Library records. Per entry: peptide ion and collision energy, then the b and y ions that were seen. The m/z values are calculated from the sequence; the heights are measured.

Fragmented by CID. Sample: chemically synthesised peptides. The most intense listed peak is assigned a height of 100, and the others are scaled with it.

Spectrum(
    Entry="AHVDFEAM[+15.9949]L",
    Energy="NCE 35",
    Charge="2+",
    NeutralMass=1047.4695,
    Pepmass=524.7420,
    peakList={
    209.103: (1.4, "b2"),
    212.103: (0.1, "b4++"),
    279.137: (16.2, "y2"),
    308.172: (1.6, "b3"),
    350.158: (11.7, "b6++"),
    350.174: (11.7, "y3"),
    385.677: (7.0, "b7++"),
    423.199: (4.2, "b4"),
    459.195: (100.0, "b8++"),
    479.217: (3.5, "y4"),
    489.223: (0.7, "y8++"),
    570.267: (6.3, "b5"),
    626.285: (1.9, "y5"),
    699.310: (17.1, "b6"),
    741.312: (0.7, "y6"),
    770.347: (33.6, "b7"),
    840.381: (0.9, "y7"),
    917.382: (25.8, "b8")
}
)

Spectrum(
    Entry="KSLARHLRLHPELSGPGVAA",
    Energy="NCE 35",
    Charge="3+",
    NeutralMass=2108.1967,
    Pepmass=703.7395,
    peakList={
    260.160: (0.4, "y3"),
    317.182: (1.1, "y4"),
    329.218: (0.5, "b3"),
    400.255: (0.3, "b4"),
    414.235: (4.1, "y5"),
    471.256: (4.8, "y6"),
    538.346: (2.1, "b9++"),
    556.357: (0.2, "b5"),
    558.288: (3.4, "y7"),
    574.309: (0.7, "y12++"),
    606.875: (25.0, "b10++"),
    652.359: (2.8, "y13++"),
    655.402: (1.5, "b11++"),
    693.415: (0.8, "b6"),
    719.923: (8.6, "b12++"),
    776.465: (12.8, "b13++"),
    777.431: (1.0, "y15++"),
    800.415: (1.4, "y9"),
    806.500: (0.6, "b7"),
    819.981: (4.3, "b14++"),
    848.492: (32.4, "b15++"),
    855.482: (2.8, "y16++"),
    891.000: (1.2, "y17++"),
    897.018: (0.7, "b16++"),
    897.468: (7.7, "y10"),
    925.529: (63.2, "b17++"),
    947.542: (1.6, "y18++"),
    962.601: (1.5, "b8"),
    975.063: (100.0, "b18++"),
    991.058: (15.2, "y19++"),
    1010.582: (3.6, "b19++"),
    1034.526: (1.3, "y11"),
    1075.685: (0.6, "b9"),
    1147.611: (0.5, "y12"),
    1212.744: (0.2, "b10"),
    1309.796: (0.3, "b11")
}
)

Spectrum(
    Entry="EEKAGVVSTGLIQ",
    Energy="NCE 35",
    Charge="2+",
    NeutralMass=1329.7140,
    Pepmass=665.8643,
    peakList={
    259.092: (1.7, "b2"),
    260.160: (26.4, "y2"),
    357.195: (2.3, "b7++"),
    373.245: (1.6, "y3"),
    387.187: (3.5, "b3"),
    430.266: (11.6, "y4"),
    451.235: (0.1, "b9++"),
    458.225: (8.8, "b4"),
    479.746: (1.0, "b10++"),
    515.246: (2.9, "b5"),
    531.314: (20.2, "y5"),
    536.288: (14.8, "b11++"),
    536.822: (14.8, "y11++"),
    592.830: (20.8, "b12++"),
    601.343: (6.3, "y12++"),
    614.314: (27.0, "b6"),
    618.346: (100.0, "y6"),
    713.383: (35.2, "b7"),
    717.414: (51.6, "y7"),
    800.415: (9.3, "b8"),
    816.483: (4.2, "y8"),
    873.504: (8.1, "y9"),
    901.463: (10.1, "b9"),
    944.541: (18.8, "y10"),
    958.484: (4.9, "b10"),
    1071.568: (35.9, "b11"),
    1072.636: (24.7, "y11"),
    1184.652: (72.8, "b12"),
    1201.679: (0.1, "y12")
}
)

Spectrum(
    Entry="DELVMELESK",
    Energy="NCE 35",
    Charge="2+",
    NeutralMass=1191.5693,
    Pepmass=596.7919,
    peakList={
    234.145: (6.9, "y2"),
    245.077: (28.6, "b2"),
    303.161: (0.1, "y5++"),
    358.161: (43.9, "b3"),
    363.187: (11.8, "y3"),
    418.215: (0.2, "y7++"),
    457.229: (55.9, "b4"),
    474.757: (5.5, "y8++"),
    476.271: (12.1, "y4"),
    539.278: (1.1, "y9++"),
    588.270: (20.2, "b5"),
    605.314: (15.8, "y5"),
    717.312: (9.3, "b6"),
    736.355: (100.0, "y6"),
    830.396: (11.3, "b7"),
    835.423: (49.4, "y7"),
    948.507: (31.9, "y8"),
    959.439: (12.1, "b8"),
    1046.471: (3.9, "b9")
}
)

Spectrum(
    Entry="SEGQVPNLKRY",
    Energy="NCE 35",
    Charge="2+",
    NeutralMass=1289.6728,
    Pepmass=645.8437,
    peakList={
    182.081: (0.3, "y1"),
    217.082: (4.2, "b2"),
    274.103: (1.6, "b3"),
    338.182: (5.1, "y2"),
    395.732: (4.1, "y6++"),
    402.162: (8.4, "b4"),
    445.266: (2.5, "y7++"),
    466.277: (10.1, "y3"),
    477.256: (0.5, "b9++"),
    501.230: (9.3, "b5"),
    509.296: (1.9, "y8++"),
    537.806: (41.3, "y9++"),
    555.307: (13.9, "b10++"),
    579.361: (3.0, "y4"),
    598.283: (1.6, "b6"),
    602.328: (2.6, "y10++"),
    693.404: (2.3, "y5"),
    712.326: (0.7, "b7"),
    790.457: (100.0, "y6"),
    825.410: (1.7, "b8"),
    889.525: (14.1, "y7"),
    953.505: (1.0, "b9"),
    1017.584: (1.2, "y8"),
    1074.605: (3.5, "y9"),
    1109.606: (2.3, "b10"),
    1203.648: (0.1, "y10")
}
)

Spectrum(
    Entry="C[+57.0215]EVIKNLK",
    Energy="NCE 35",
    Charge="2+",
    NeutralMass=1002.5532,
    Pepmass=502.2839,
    peakList={
    147.113: (3.6, "y1"),
    251.671: (0.1, "y4++"),
    260.197: (6.0, "y2"),
    290.081: (56.8, "b2"),
    308.213: (1.0, "y5++"),
    374.240: (28.6, "y3"),
    389.149: (76.7, "b3"),
    422.269: (5.1, "y7++"),
    615.419: (72.4, "y5"),
    630.328: (4.5, "b5"),
    714.487: (100.0, "y6"),
    744.371: (7.5, "b6"),
    843.530: (4.5, "y7"),
    857.455: (29.2, "b7")
}
)

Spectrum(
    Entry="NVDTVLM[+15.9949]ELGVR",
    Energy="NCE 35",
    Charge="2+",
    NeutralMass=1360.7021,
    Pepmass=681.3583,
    peakList={
    214.119: (10.4, "b2"),
    274.187: (10.8, "y2"),
    329.146: (7.1, "b3"),
    331.209: (62.9, "y3"),
    417.231: (0.7, "y7++"),
    430.193: (11.2, "b4"),
    444.293: (16.4, "y4"),
    466.765: (2.0, "y8++"),
    517.289: (1.0, "y9++"),
    529.262: (19.5, "b5"),
    573.336: (23.2, "y5"),
    574.803: (14.7, "y10++"),
    624.337: (9.0, "y11++"),
    642.346: (17.3, "b6"),
    720.371: (39.8, "y6"),
    789.381: (10.3, "b7"),
    833.455: (100.0, "y7"),
    918.424: (10.7, "b8"),
    932.523: (22.5, "y8"),
    1031.508: (47.5, "b9"),
    1033.571: (21.7, "y9"),
    1088.529: (12.8, "b10"),
    1148.598: (69.7, "y10"),
    1187.598: (27.1, "b11")
}
)

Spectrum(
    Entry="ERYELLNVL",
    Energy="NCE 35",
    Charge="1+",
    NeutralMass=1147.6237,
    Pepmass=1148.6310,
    peakList={
    345.213: (0.1, "y3"),
    449.214: (4.2, "b3"),
    458.297: (0.2, "y4"),
    571.381: (0.7, "y5"),
    578.257: (19.9, "b4"),
    691.341: (5.7, "b5"),
    700.424: (0.3, "y6"),
    804.425: (7.1, "b6"),
    863.487: (0.5, "y7"),
    918.468: (27.0, "b7"),
    1017.536: (36.7, "b8"),
    1019.588: (100.0, "y8")
}
)

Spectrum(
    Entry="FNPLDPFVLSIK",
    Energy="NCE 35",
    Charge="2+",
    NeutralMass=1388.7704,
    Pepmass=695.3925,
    peakList={
    260.197: (0.6, "y2"),
    262.119: (22.7, "b2"),
    347.229: (3.6, "y3"),
    359.171: (1.5, "b3"),
    460.313: (5.6, "y4"),
    472.255: (5.5, "b4"),
    516.310: (0.1, "y9++"),
    564.837: (100.0, "y10++"),
    587.282: (17.4, "b5"),
    621.858: (2.8, "y11++"),
    684.335: (0.1, "b6"),
    706.450: (0.7, "y6"),
    803.503: (52.8, "y7"),
    831.404: (0.5, "b7"),
    918.529: (34.0, "y8"),
    930.472: (3.1, "b8"),
    1031.614: (6.5, "y9"),
    1043.556: (3.2, "b9"),
    1128.666: (73.0, "y10"),
    1130.588: (19.7, "b10"),
    1242.709: (0.2, "y11"),
    1243.672: (0.8, "b11")
}
)

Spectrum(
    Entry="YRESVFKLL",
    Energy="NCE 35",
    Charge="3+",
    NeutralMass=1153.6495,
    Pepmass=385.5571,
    peakList={
    132.102: (1.7, "y1"),
    187.144: (1.6, "y3++"),
    225.111: (0.8, "b3++"),
    245.186: (1.2, "y2"),
    260.678: (26.8, "y4++"),
    268.627: (7.9, "b4++"),
    310.213: (6.1, "y5++"),
    318.161: (27.7, "b5++"),
    320.172: (3.8, "b2"),
    353.729: (1.0, "y6++"),
    373.281: (9.6, "y3"),
    391.695: (0.9, "b6++"),
    418.250: (0.3, "y7++"),
    449.214: (5.0, "b3"),
    455.743: (0.7, "b7++"),
    496.300: (0.7, "y8++"),
    512.285: (17.0, "b8++"),
    520.349: (100.0, "y4"),
    536.246: (21.9, "b4"),
    619.418: (3.5, "y5"),
    635.315: (9.4, "b5"),
    706.450: (0.3, "y6"),
    782.383: (0.2, "b6"),
    835.492: (0.1, "y7"),
    910.478: (0.4, "b7")
}
)

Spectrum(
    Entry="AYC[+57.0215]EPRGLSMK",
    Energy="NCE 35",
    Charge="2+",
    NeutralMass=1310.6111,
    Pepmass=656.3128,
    peakList={
    235.108: (6.8, "b2"),
    268.149: (0.2, "y5++"),
    278.153: (5.7, "y2"),
    346.200: (0.5, "y6++"),
    365.185: (10.5, "y3"),
    389.171: (0.7, "b6++"),
    395.138: (23.7, "b3"),
    459.247: (4.1, "y8++"),
    474.224: (0.8, "b8++"),
    478.269: (1.3, "y4"),
    517.740: (3.5, "b9++"),
    524.181: (10.4, "b4"),
    535.291: (9.7, "y5"),
    539.263: (83.3, "y9++"),
    583.260: (1.9, "b10++"),
    620.794: (31.9, "y10++"),
    621.234: (31.9, "b5"),
    691.392: (2.8, "y6"),
    777.335: (7.5, "b6"),
    788.445: (100.0, "y7"),
    834.356: (1.8, "b7"),
    917.487: (29.5, "y8"),
    947.440: (19.0, "b8"),
    1034.472: (22.3, "b9"),
    1077.518: (37.1, "y9"),
    1165.513: (42.6, "b10"),
    1240.581: (0.1, "y10")
}
)

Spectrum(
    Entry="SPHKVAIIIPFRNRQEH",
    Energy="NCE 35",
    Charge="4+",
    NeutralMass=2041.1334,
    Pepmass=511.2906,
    peakList={
    156.077: (2.6, "y1"),
    185.092: (4.1, "b2"),
    207.093: (0.3, "y3++"),
    228.446: (0.9, "y5+++"),
    245.150: (0.3, "b7+++"),
    275.161: (2.6, "b5++"),
    280.479: (0.2, "y6+++"),
    282.845: (0.3, "b8+++"),
    285.119: (0.6, "y2"),
    285.143: (0.6, "y4++"),
    310.679: (4.0, "b6++"),
    320.539: (0.7, "b9+++"),
    322.151: (1.2, "b3"),
    329.502: (0.1, "y7+++"),
    342.165: (0.6, "y5++"),
    352.890: (0.3, "b10+++"),
    361.853: (10.1, "y8+++"),
    367.221: (17.9, "b7++"),
    399.548: (8.6, "y9+++"),
    401.913: (1.8, "b11+++"),
    413.178: (0.9, "y3"),
    420.215: (0.4, "y6++"),
    423.763: (15.5, "b8++"),
    437.242: (7.6, "y10+++"),
    450.246: (1.8, "b4"),
    453.947: (1.1, "b12+++"),
    474.937: (8.4, "y11+++"),
    480.305: (17.0, "b9++"),
    491.961: (1.4, "b13+++"),
    498.616: (9.3, "y12+++"),
    528.832: (1.2, "b10++"),
    531.639: (3.8, "y13+++"),
    542.276: (100.0, "y8++"),
    549.314: (7.2, "b5"),
    569.279: (2.0, "y4"),
    574.337: (15.1, "y14+++"),
    586.681: (3.9, "b15+++"),
    598.818: (52.9, "y9++"),
    602.366: (1.4, "b11++"),
    620.023: (57.5, "y15+++"),
    620.352: (57.5, "b6"),
    629.695: (6.9, "b16+++"),
    652.374: (5.2, "y16+++"),
    655.360: (34.7, "y10++"),
    680.417: (0.9, "b12++"),
    683.322: (0.5, "y5"),
    711.902: (14.4, "y11++"),
    733.436: (6.0, "b7"),
    737.438: (0.1, "b13++"),
    747.420: (8.3, "y12++"),
    796.955: (7.6, "y13++"),
    815.489: (0.1, "b14++"),
    846.520: (5.5, "b8"),
    861.002: (0.8, "y14++"),
    879.518: (0.2, "b15++"),
    929.532: (0.1, "y15++"),
    944.039: (0.1, "b16++"),
    959.604: (0.4, "b9"),
    1309.712: (0.1, "y10")
}
)

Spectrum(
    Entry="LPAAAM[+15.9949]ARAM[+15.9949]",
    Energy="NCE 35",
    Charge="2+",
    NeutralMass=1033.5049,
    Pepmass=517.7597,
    peakList={
    166.053: (2.3, "y1"),
    211.144: (6.1, "b2"),
    237.090: (2.2, "y2"),
    282.181: (5.8, "b3"),
    306.136: (0.4, "y5++"),
    341.654: (2.6, "y6++"),
    353.218: (6.2, "b4"),
    377.173: (0.6, "y7++"),
    393.191: (5.0, "y3"),
    399.718: (1.8, "b8++"),
    412.691: (6.5, "y8++"),
    424.255: (6.7, "b5"),
    435.237: (2.1, "b9++"),
    461.218: (100.0, "y9++"),
    464.229: (9.8, "y4"),
    571.291: (4.1, "b6"),
    611.264: (12.5, "y5"),
    642.328: (2.1, "b7"),
    682.301: (21.4, "y6"),
    753.338: (14.0, "y7"),
    798.429: (2.9, "b8"),
    824.375: (20.6, "y8"),
    869.466: (4.5, "b9"),
    921.428: (1.4, "y9")
}
)

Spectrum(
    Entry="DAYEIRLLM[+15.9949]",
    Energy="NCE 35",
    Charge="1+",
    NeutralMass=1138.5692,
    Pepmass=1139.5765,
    peakList={
    350.135: (0.3, "b3"),
    392.221: (0.8, "y3"),
    479.177: (4.8, "b4"),
    548.323: (0.8, "y4"),
    592.261: (3.8, "b5"),
    661.407: (32.8, "y5"),
    748.362: (16.4, "b6"),
    790.449: (1.0, "y6"),
    861.446: (28.5, "b7"),
    953.512: (2.1, "y7"),
    974.531: (97.0, "b8"),
    1024.550: (100.0, "y8")
}
)